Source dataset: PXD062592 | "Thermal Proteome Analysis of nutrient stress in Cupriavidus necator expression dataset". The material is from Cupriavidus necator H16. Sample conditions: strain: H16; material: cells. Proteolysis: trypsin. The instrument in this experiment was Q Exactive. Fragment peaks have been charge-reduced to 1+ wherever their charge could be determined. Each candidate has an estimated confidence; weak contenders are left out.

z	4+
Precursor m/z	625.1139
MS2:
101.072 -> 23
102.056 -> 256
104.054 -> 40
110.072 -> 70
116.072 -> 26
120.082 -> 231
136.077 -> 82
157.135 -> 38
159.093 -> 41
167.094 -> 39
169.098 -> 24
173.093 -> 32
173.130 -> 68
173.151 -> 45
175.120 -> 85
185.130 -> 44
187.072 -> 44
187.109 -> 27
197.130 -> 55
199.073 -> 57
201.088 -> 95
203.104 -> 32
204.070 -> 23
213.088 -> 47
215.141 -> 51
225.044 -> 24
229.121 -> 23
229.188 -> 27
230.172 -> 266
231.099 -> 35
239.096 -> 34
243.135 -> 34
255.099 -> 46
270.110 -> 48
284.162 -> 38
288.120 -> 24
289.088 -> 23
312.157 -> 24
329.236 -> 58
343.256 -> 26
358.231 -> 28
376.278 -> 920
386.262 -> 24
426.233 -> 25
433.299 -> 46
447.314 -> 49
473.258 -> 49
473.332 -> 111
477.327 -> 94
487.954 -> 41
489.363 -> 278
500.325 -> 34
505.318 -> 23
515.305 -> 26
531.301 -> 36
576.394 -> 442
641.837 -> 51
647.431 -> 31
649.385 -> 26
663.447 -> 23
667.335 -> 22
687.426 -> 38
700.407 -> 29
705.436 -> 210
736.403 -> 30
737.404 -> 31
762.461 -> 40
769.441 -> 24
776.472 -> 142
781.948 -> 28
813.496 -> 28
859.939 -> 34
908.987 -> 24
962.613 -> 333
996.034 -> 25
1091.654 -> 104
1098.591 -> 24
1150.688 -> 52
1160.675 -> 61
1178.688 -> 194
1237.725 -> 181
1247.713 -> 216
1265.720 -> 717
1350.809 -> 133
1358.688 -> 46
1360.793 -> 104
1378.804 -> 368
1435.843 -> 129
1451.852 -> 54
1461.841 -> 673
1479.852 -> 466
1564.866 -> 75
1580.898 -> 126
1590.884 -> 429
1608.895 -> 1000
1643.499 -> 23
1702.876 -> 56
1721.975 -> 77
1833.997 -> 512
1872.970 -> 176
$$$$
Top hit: (+229.16)-IK(+229.16)FDESSLTELAESIK(+229.16)
Conf.: near certain
Alternative assignments: nothing close
Modified residues: a TMT 6/10/11-plex tag on the N-terminus, a TMT 6/10/11-plex tag on K2 and a TMT 6/10/11-plex tag on K16; Monoisotopic mass: 2496.4296 Da; Precursor mass error: -1.2 ppm; Matched intensity: 74%; Bond coverage: 13 of 15; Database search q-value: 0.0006; Source protein: ParB/RepB/Spo0J family partition protein (parB, Q7WWW7); Residues: 75-90; Species: Cupriavidus necator; Measured neutral mass: 2496.426 Da; Stretches of unproven order: K2-D4
Fragment annotation: 376.28 y1, 489.36 y2, 576.39 y3, 705.44 y4, 776.47 y5, 343.26 b1, 962.61 b4, 1091.65 b5, 1178.69 b6, 1265.72 b7, 1378.80 b8, 1479.85 b9, 1608.90 b10, 1721.98 b11, 687.43 y4-H2O, 1160.68 b6-H2O, 1247.71 b7-H2O, 1360.79 b8-H2O, 1461.84 b9-H2O, 1590.88 b10-H2O, 1150.69 a6, 1237.73 a7, 1350.81 a8, 1451.85 a9, 1580.90 a10, 157.14 internal-LA-CO, 173.09 internal-AE-CO, 185.13 internal-LA, 197.13 internal-LT-H2O, 201.09 internal-AE, 203.10 internal-TE-CO, 213.09 internal-TE-H2O, 215.14 internal-LT, 231.10 internal-TE, 243.14 internal-EL, 270.11 internal-AES-H2O, 288.12 internal-AES, 102.06 immonium E, 120.08 immonium F, 230.17 tag ion